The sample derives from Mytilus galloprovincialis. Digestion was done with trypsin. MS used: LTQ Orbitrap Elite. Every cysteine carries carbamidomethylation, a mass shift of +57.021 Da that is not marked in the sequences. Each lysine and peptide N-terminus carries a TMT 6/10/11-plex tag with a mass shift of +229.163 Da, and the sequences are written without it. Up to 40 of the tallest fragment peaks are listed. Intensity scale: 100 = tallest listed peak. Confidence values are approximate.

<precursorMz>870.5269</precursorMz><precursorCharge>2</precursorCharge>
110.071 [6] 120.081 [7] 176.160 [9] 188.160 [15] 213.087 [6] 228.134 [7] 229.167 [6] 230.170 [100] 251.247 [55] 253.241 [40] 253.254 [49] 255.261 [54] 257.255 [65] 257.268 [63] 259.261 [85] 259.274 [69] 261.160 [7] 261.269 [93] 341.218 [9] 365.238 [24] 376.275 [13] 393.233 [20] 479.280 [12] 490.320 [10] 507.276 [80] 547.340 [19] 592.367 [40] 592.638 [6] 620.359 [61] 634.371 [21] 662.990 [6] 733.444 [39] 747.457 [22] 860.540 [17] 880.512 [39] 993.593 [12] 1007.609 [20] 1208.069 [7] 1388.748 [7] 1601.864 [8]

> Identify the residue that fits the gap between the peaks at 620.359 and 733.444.
Between the peaks lies a gap of 113.085, matching leucine or isoleucine (L/I), for which the residue mass is 113.084.

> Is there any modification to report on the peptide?
No, there is none to report.

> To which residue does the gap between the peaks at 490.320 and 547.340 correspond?
A difference of 57.020 is observed; it matches glycine (G), residue mass 57.021.

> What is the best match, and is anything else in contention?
{"YNLIFLLSGGGK": "high, 99%"}

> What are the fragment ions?
120.08 [Imm-F]; 230.17 [tag ion]; 341.22 [internal NLI]; 365.24 [a(1)+]; 376.28 [y(1)+]; 393.23 [b(1)+]; 479.28 [a(2)+]; 490.32 [y(3)+]; 507.28 [b(2)+]; 547.34 [y(4)+]; 592.37 [a(3)+]; 620.36 [b(3)+]; 634.37 [y(5)+]; 733.44 [b(4)+]; 747.46 [y(6)+]; 860.54 [y(7)+]; 880.51 [b(5)+]; 993.59 [b(6)+]; 1007.61 [y(8)+]

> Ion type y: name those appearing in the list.
y1, y3, y4, y5, y6, y7 and y8.

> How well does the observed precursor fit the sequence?
+0.3 ppm, based on a calculated m/z of 870.5266.